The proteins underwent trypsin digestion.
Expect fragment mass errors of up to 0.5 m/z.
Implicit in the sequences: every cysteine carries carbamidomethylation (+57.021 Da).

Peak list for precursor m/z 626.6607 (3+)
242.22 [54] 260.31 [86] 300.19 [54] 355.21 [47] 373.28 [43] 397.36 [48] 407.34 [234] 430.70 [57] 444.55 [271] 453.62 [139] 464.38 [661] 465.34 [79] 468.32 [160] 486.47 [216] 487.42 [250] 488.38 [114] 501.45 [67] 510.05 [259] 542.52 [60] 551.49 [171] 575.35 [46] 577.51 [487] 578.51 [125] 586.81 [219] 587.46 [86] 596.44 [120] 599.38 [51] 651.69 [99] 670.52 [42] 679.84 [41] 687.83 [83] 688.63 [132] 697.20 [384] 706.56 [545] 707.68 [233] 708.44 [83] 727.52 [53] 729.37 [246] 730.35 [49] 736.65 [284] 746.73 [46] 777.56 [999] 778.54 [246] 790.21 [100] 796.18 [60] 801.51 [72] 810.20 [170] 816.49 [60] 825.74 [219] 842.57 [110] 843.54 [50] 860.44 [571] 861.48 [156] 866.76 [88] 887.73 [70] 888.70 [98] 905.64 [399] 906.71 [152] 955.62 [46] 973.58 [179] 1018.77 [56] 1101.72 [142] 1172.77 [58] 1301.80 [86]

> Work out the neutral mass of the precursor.
Applying (m/z − 1.00728) × 3 yields 1876.960 Da.

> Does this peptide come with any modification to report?
Yep: oxidation on M8.

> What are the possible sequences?
1. LDAGIQDM[Oxidation]LQAELGFLK (99%)

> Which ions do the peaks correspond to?
mz,ion
260.31,y2
407.34,y3
464.38,y4
577.51,y5
706.56,y6
777.56,y7
905.64,y8
453.62,y8++
1018.77,y9
510.05,y9++
790.21,y14++
825.74,y15++
300.19,b3
860.44,b8
973.58,b9
487.42,b9++
1101.72,b10
551.49,b10++
1172.77,b11
586.81,b11++
1301.80,b12
651.69,b12++
736.65,b14++
810.20,b15++
866.76,b16++
242.22,y2-H2O
444.55,y8-H2O++
816.49,y15-H2O++
955.62,b9-H2O
542.52,b10-H2O++
727.52,b14-H2O++
465.34,y4 M+1
578.51,y5 M+1
707.68,y6 M+1
778.54,y7 M+1
861.48,b8 M+1
906.71,y8 M+1